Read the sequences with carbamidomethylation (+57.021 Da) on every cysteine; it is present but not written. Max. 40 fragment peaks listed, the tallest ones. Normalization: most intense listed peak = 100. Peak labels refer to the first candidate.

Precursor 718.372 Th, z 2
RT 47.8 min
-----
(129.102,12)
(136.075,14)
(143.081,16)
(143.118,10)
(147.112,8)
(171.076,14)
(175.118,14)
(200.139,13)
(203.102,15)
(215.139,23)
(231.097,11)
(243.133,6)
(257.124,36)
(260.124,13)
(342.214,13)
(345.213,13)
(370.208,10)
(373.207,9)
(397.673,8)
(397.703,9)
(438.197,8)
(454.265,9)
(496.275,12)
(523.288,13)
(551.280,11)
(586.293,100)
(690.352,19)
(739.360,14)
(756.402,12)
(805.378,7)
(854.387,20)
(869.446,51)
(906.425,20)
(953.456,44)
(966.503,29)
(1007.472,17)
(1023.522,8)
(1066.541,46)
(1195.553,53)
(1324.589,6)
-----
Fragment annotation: {"y1": 147.11, "y4": 496.28, "y6": 739.36, "y7": 854.39, "y8": 953.46, "y9": 1066.54, "b2": 143.08, "b3": 257.12, "b4": 370.21, "y1-H2O": 129.10, "a4": 342.21, "immonium Y": 136.08}
Top hit: AANILVDQDYSVK
Chance of being right: 99%
Intensity explained: 32% | Cleavages seen: 8 of 12 | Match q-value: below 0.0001 | Measured neutral mass: 1434.729 Da | Order not fixed by the main ion series: Q8-D9, Y10-V12
Further peaks fit a co-eluting peptide: IESTTTDLSEWR, charge 2, m/z 719.34; its peaks: y1 175.12, b2 243.13, y5 690.35, y6 805.38, y7 906.43, y8 1007.47, y10 1195.55

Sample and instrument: Sample from Schistosoma mansoni. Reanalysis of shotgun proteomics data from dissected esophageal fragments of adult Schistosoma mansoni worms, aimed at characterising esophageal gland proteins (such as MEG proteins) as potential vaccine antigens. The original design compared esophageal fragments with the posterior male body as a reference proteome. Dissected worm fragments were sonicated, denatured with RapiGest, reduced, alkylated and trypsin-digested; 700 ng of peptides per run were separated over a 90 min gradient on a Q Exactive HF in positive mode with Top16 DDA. The sample: material: esophageal fragment of adult worm; time: adult, 45 days after mouse infection. The proteins had been digested by trypsin. Run on Q Exactive HF.